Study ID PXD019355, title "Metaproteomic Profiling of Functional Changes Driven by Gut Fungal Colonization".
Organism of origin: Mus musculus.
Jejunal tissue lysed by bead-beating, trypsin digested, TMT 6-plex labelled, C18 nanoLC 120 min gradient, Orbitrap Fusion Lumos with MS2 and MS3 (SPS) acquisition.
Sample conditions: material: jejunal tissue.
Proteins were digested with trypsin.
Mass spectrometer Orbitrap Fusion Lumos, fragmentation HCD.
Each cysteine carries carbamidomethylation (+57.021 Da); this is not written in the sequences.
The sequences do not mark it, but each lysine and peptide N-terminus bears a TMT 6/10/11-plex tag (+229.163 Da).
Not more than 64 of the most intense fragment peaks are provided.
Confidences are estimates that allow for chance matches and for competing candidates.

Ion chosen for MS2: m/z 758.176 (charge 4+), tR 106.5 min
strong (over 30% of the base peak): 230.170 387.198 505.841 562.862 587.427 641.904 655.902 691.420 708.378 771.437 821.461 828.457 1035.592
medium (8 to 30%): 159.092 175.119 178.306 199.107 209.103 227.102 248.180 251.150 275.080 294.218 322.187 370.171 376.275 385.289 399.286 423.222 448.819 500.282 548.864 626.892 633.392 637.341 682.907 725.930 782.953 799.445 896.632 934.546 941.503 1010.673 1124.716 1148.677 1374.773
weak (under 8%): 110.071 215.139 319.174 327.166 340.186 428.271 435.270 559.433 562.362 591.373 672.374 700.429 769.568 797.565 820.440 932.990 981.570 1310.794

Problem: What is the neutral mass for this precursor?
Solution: Neutral mass = 4 × (m/z − 1.00728) = 3028.675 Da.

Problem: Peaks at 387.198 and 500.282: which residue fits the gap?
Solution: The observed gap, 113.084, agrees with the residue mass of leucine or isoleucine (L/I), 113.084.

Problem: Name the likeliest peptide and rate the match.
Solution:
1) KPLVNNWACNPELTLIAHLPDR - near certain, 99%

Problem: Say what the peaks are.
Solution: 110.071: imm H, 159.092: imm W, 175.119: y(1), 199.107: internal PE-CO, 209.103: internal AH, 215.139: internal LT, 227.102: internal PE, 230.170: cleaved tag, 251.150: internal HL, 275.080: internal CN, 294.218: b(1)++, 319.174: y(5)++, 322.187: internal IAH, 340.186: internal PEL, 370.171: y(3)-NH3, 387.198: y(3), 399.286: b(3)++, 435.270: internal LIAH, 448.819: b(4)++, 500.282: y(4), 505.841: b(5)++, 559.433: a(1), 562.862: b(6)++, 587.427: b(1), 637.341: y(5), 655.902: b(7)++, 682.907: b(8)-NH3++, 691.420: b(8)++, 708.378: y(6), 769.568: a(3), 771.437: b(9)++, 797.565: b(3), 821.461: y(7), 828.457: b(10)++, 896.632: b(4), 932.990: b(12)-NH3++, 934.546: y(8), 941.503: b(12)++, 1010.673: b(5), 1035.592: y(9), 1124.716: b(6), 1148.677: y(10), 1310.794: b(7), 1374.773: y(12)

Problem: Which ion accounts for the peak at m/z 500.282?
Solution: m/z: 500.282 | Ion: y(4) | Description: the last 4 residues (LPDR), charge 1+